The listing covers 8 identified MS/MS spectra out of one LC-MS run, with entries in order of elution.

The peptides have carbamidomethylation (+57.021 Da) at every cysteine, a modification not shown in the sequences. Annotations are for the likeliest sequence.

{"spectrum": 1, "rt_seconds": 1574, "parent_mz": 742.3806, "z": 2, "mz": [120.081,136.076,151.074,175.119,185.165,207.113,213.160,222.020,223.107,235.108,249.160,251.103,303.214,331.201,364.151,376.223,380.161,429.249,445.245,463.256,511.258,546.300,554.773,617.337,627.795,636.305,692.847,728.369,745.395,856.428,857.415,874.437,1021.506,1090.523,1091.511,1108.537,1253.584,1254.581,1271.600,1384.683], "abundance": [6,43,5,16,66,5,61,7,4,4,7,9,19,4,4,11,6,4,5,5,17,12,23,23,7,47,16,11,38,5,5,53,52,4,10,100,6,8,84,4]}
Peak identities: 175.119 y1; 303.214 y2; 546.300 y4; 617.337 y5; 745.395 y6; 874.437 y7; 1021.506 y8; 511.258 y8++; 1108.537 y9; 554.773 y9++; 1271.600 y10; 636.305 y10++; 1384.683 y11; 692.847 y11++; 213.160 b2; 376.223 b3; 463.256 b4; 728.369 y6-NH3; 856.428 y7-H2O; 857.415 y7-NH3; 1090.523 y9-H2O; 1091.511 y9-NH3; 1253.584 y10-H2O; 1254.581 y10-NH3; 627.795 y10-NH3++; 445.245 b4-H2O; 185.165 a2; 207.113 int. SF-CO; 223.107 int. YS-CO; 235.108 int. SF; 251.103 int. YS; 364.151 int. SFE; 120.081 imm(F); 136.076 imm(Y)
Peptide matches:
* VLYSFEQANEKR - confident, 99%

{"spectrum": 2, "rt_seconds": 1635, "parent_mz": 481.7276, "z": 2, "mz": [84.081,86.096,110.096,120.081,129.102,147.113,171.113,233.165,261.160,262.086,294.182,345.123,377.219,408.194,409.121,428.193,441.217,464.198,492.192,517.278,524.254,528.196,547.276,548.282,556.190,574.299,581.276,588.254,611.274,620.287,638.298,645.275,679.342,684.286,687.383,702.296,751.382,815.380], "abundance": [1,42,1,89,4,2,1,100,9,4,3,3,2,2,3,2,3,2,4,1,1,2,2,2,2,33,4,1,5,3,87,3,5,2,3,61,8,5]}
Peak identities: 147.113 y1; 294.182 y2; 441.217 y3; 588.254 y4; 645.275 y5; 702.296 y6; 815.380 y7; 408.194 y7++; 261.160 b2; 129.102 y1-H2O; 377.219 y3-CH4SO; 524.254 y4-CH4SO; 581.276 y5-CH4SO; 638.298 y6-CH4SO; 751.382 y7-CH4SO; 233.165 a2; 171.113 int. IG; 262.086 int. GGM[+15.9949]; 409.121 int. GGM[+15.9949]M[+15.9949]; 84.081 imm(K-NH3); 86.096 imm(L/I); 120.081 imm(F)
Peptide matches:
* FIGGM[+15.9949]M[+15.9949]FK - confident, 99%

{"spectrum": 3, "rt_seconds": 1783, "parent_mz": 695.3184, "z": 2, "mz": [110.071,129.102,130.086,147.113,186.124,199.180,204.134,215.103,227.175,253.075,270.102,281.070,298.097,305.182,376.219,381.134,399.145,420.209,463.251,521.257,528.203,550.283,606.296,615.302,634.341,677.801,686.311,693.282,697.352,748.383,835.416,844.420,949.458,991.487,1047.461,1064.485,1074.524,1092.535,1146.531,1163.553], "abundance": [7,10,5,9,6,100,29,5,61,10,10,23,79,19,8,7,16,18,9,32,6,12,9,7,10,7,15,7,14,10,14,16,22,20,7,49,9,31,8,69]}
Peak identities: 147.113 y1; 204.134 y2; 305.182 y3; 376.219 y4; 463.251 y5; 550.283 y6; 697.352 y7; 844.420 y8; 991.487 y9; 1092.535 y10; 615.302 y11++; 298.097 b2; 399.145 b3; 693.282 b5; 129.102 y1-H2O; 130.086 y1-NH3; 186.124 y2-H2O; 1074.524 y10-H2O; 606.296 y11-H2O++; 381.134 b3-H2O; 528.203 b4-H2O; 270.102 a2; 686.311 precursor-H2O++; 110.071 imm(H)
Peptide matches:
* CHTFFFSSATGK - confident, 99%
Probably mixed in: LIVDNSNITSEGK, charge 2, m/z 695.36; its peaks: 227.175 b2; 420.209 y4; 521.257 y5; 634.341 y6; 748.383 y7; 835.416 y8; 949.458 y9; 1064.485 y10; 1163.553 y11

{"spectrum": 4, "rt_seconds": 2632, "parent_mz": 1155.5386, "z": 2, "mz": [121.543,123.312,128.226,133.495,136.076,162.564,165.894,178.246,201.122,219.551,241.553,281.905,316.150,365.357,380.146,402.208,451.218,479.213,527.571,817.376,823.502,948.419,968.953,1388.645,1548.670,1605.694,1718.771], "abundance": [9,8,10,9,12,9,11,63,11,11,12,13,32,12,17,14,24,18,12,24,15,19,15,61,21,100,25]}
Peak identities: 817.376 y7; 948.419 y8; 1388.645 y12; 1548.670 y13; 1605.694 y14; 1718.771 y15; 201.122 b2; 316.150 b3; 479.213 b4; 451.218 a4; 380.146 int. TDY; 136.076 imm(Y)
Peptide matches:
* VTDYLIGCPTEIMGHGMPYR - probable, 90%

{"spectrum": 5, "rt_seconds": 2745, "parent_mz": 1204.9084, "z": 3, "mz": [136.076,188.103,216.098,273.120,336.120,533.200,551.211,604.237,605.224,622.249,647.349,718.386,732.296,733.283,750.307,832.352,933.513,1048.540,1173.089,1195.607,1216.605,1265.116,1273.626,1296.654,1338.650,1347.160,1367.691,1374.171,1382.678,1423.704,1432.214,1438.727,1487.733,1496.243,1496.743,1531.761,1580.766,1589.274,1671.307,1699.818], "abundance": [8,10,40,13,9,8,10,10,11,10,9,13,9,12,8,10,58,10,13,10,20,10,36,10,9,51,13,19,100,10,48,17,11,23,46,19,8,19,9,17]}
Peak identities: 647.349 y6; 718.386 y7; 933.513 y9; 1048.540 y10; 1195.607 y11; 1296.654 y12; 1367.691 y13; 1438.727 y14; 1173.089 y22++; 1216.605 y23++; 1273.626 y24++; 1347.160 y25++; 1382.678 y26++; 1432.214 y27++; 1496.243 y28++; 1531.761 y29++; 1589.274 y30++; 216.098 b2; 273.120 b3; 551.211 b5; 622.249 b6; 750.307 b7; 1265.116 y24-NH3++; 1338.650 y25-NH3++; 1374.171 y26-NH3++; 1423.704 y27-NH3++; 1487.733 y28-NH3++; 1580.766 y30-NH3++; 533.200 b5-H2O; 604.237 b6-H2O; 605.224 b6-NH3; 732.296 b7-H2O; 733.283 b7-NH3; 832.352 b8-NH3; 188.103 a2; 336.120 int. GYD; 136.076 imm(Y); 1496.743 y28++ 13C
Peptide matches:
* NTGYDAQVAFNSGNSMYRVVAATFDSKASAVQSR - confident, 99%

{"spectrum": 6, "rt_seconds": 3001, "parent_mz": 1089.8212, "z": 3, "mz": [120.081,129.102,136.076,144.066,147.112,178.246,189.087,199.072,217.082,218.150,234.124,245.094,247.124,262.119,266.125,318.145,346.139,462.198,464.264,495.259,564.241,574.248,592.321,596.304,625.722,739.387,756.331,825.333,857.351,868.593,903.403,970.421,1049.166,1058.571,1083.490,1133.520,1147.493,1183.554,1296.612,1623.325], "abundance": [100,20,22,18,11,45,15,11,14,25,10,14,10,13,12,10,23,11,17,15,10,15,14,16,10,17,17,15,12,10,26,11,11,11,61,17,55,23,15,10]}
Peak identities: 147.112 y1; 218.150 y2; 495.259 y4; 596.304 y5; 756.331 y6; 903.403 y7; 1147.493 y9; 574.248 y9++; 825.333 b7; 129.102 y1-H2O; 1083.490 y9-CH4SO; 1133.520 b11-H2O; 234.124 int. NF-CO; 245.094 int. PM[+15.9949]; 262.119 int. NF; 266.125 int. HQ; 120.081 imm(F); 136.076 imm(Y)
Peptide matches:
* ETFGENFIGVGIHQFNQSDPM[+15.9949]FCTNYAK - probable, 90%

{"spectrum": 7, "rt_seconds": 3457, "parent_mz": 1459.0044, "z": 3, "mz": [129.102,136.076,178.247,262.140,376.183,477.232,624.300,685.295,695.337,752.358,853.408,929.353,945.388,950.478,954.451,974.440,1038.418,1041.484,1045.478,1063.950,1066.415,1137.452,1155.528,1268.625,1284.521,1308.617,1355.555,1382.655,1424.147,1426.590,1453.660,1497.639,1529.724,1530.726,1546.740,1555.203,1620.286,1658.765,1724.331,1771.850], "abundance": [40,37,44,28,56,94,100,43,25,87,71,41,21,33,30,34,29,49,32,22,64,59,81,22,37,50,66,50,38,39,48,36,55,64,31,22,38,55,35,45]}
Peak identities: 262.140 y2; 376.183 y3; 477.232 y4; 624.300 y5; 695.337 y6; 752.358 y7; 853.408 y8; 954.451 y9; 1041.484 y10; 1155.528 y11; 1268.625 y12; 1382.655 y13; 1529.724 y14; 1658.765 y15; 1771.850 y16; 950.478 y17++; 929.353 b8; 1066.415 b9; 1137.452 b10; 1284.521 b11; 1355.555 b12; 1426.590 b13; 1497.639 b14; 945.388 b17++; 129.102 y1-H2O; 1038.418 a9; 685.295 int. PSEYHA; 136.076 imm(Y); 1530.726 y14 13C
Peptide matches:
* YSSDPSEYHAFAAAYNDATTIAEKLEFNINSTTGAFTNDK - confident, 99%

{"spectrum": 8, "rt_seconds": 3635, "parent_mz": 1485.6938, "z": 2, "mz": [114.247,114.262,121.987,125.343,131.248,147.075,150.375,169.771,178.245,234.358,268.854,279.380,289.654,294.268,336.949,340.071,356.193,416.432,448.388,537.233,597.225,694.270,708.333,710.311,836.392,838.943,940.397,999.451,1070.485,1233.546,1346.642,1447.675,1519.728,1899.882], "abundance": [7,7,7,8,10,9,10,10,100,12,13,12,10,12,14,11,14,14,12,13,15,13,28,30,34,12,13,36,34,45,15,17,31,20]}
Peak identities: 708.333 y6; 836.392 y7; 999.451 y8; 1070.485 y9; 1233.546 y10; 1346.642 y11; 1447.675 y12; 1899.882 y16; 597.225 b5-H2O; 710.311 b6-H2O; 940.397 b8-H2O; 356.193 int. QNL
Peptide matches:
* EQDQNLTEIAYFATIYAYQNNDFAK - probable, 90%

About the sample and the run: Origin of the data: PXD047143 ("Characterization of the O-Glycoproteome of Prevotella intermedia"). The sample is from Prevotella intermedia ATCC 25611 = DSM 20706. Sample details: strain: ATCC 25611. Protease: trypsin. MS instrument: Orbitrap Fusion Lumos.